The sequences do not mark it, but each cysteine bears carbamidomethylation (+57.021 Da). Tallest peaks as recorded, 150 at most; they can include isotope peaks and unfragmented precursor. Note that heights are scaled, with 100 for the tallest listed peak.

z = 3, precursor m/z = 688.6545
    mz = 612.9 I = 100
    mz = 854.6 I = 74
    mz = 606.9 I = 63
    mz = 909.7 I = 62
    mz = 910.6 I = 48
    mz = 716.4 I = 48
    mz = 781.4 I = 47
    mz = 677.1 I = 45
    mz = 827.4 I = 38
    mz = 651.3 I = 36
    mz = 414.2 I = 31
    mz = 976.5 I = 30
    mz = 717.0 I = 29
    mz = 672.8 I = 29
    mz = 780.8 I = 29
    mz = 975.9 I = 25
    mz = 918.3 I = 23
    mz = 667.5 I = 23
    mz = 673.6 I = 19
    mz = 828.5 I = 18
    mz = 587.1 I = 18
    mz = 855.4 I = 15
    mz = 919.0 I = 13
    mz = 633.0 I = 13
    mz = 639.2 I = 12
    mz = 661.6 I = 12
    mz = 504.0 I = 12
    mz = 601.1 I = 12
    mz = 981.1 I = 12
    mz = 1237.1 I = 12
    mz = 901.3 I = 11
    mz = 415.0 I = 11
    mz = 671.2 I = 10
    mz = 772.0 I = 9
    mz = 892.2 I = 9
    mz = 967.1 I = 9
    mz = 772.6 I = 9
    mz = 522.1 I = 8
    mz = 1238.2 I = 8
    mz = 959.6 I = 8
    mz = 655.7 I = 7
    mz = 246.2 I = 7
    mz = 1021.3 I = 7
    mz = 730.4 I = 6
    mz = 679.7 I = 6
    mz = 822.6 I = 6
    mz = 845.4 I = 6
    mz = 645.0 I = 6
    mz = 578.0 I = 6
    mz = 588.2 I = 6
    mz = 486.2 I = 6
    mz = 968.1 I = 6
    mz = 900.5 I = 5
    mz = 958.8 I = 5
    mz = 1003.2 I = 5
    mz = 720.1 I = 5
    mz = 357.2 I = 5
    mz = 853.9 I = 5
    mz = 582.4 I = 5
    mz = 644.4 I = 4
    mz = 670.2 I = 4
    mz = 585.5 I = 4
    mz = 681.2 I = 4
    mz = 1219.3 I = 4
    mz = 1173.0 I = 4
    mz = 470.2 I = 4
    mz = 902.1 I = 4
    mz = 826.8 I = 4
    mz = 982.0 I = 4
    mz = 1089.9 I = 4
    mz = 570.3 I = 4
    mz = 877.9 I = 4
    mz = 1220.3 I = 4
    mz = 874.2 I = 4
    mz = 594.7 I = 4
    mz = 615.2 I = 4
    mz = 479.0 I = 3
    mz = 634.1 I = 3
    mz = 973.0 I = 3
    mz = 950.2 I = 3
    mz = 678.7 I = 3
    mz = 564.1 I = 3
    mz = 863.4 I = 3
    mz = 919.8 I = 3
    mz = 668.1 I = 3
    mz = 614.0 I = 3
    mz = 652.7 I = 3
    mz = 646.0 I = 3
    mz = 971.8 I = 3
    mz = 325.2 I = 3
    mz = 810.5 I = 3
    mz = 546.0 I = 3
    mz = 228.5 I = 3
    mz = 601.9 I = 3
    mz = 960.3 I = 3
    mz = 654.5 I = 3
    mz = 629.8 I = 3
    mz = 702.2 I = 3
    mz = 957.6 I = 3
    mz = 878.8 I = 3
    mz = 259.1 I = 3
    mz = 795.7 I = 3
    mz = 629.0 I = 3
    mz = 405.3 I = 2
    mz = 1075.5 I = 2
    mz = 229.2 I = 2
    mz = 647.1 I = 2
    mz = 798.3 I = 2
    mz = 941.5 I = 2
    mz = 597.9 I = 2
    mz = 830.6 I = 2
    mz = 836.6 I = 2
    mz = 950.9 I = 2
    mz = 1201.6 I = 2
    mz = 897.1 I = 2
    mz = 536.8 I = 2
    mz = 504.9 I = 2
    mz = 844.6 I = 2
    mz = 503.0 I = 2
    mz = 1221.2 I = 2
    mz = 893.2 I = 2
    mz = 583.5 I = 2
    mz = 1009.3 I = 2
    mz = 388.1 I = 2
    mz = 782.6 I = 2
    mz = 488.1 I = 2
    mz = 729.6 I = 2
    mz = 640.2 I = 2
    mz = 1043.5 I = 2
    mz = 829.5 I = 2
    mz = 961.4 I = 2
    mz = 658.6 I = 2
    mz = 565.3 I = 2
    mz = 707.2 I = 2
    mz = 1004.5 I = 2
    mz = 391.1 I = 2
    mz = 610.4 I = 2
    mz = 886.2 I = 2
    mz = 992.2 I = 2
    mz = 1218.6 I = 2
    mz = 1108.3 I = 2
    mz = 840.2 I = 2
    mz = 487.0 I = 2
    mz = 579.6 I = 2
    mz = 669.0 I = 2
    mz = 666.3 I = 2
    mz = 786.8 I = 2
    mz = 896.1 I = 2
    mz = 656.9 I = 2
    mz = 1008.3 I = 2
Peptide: LDQM(+15.99)ESGDESEPGGLKEVK (confident, 99%)
Molecular formula: C84H138N22O36S | Share of listed intensity explained: 46% | Precursor neutral mass: 2062.942 Da | Stretches of unproven order: G7-D8, G13-E17, V18-K19
Annotation: 246.2: y(2)+ | 414.2: y(8)++ | 504.0: b(4)+ | 504.9: b(4)+ M+1 | 522.1: y(10)++ | 587.1: y(11)++ | 612.9: y(17)+++ | 633.0: b(5)+ | 634.1: b(5)+ M+1 | 651.3: y(18)+++ | 667.5: b(12)++ | 672.8: y(13)++ | 716.4: y(14)++ | 730.4: y(7)+ | 780.8: y(15)++ | 827.4: y(8)+ | 828.5: y(8)+ M+1 | 854.6: y(16)++ | 892.2: b(8)+ | 893.2: b(8)+ M+1 | 901.3: b(17)-NH3++ or b(17)-H2O++ | 909.7: b(17)++ | 918.3: y(17)++ | 967.1: y(18)-H2O++ | 975.9: y(18)++ | 1021.3: b(9)+ | 1043.5: y(10)+ | 1108.3: b(10)+

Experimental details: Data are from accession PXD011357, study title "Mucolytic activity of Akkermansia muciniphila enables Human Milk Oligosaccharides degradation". The origin of the sample is Akkermansia muciniphila ATCC BAA-835. Cell pellets lysed in SDS/DTT buffer by sonication; 40 µg protein run on a Bis-Tris gel, each lane cut into 3 slices, in-gel trypsin digestion; nLC-MS/MS on LTQ-Orbitrap XL, MaxQuant label-free quantification. Proteolysis was carried out with trypsin. Fragmentation type: CID. Expect fragment mass errors of up to 0.5 m/z.